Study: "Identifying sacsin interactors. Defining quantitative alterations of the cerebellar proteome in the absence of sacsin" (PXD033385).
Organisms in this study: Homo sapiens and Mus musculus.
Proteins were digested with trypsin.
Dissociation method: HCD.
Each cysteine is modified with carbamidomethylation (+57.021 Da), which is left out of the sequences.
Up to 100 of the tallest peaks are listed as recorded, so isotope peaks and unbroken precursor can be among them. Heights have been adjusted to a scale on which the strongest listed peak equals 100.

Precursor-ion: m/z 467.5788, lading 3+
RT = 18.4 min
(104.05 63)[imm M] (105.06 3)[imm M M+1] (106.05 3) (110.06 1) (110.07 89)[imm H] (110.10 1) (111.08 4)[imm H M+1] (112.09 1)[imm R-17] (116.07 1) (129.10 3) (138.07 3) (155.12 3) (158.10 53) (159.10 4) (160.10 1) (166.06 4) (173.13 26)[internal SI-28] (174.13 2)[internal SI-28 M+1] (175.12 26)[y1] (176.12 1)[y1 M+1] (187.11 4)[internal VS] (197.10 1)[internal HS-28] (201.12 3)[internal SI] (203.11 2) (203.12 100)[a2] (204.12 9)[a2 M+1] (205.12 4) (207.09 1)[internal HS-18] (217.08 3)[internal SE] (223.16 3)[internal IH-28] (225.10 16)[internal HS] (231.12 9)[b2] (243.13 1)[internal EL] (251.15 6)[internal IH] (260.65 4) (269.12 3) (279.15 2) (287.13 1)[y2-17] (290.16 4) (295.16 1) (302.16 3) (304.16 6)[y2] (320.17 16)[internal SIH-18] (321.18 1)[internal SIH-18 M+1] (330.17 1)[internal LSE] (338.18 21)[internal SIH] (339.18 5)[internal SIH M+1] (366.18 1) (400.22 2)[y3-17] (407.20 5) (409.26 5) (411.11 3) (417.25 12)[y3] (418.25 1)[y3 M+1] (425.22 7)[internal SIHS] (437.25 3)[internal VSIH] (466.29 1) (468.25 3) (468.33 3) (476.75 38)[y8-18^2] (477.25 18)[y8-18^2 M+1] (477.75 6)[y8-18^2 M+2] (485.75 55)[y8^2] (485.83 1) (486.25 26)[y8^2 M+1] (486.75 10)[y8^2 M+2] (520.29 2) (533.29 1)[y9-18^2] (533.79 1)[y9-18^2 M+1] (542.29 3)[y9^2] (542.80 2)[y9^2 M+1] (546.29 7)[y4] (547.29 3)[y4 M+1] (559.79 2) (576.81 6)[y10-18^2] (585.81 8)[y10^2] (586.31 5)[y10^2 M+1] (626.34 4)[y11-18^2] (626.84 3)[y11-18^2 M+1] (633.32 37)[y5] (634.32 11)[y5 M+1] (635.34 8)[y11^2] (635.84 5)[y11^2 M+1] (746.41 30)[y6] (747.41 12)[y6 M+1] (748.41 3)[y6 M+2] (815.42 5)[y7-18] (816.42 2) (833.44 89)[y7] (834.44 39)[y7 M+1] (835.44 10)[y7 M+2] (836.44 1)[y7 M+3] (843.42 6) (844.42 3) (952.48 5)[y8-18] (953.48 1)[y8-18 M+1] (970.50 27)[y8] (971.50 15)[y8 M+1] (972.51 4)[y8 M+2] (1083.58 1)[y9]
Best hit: MVSIHSLSELER [near certain, 99%]
Mods: none; Monoisotopic mass: 1399.7129 Da; Explained intensity: 87%; Backbone bonds with an ion: 11 of 11; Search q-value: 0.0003; Order not fixed by the main ion series: none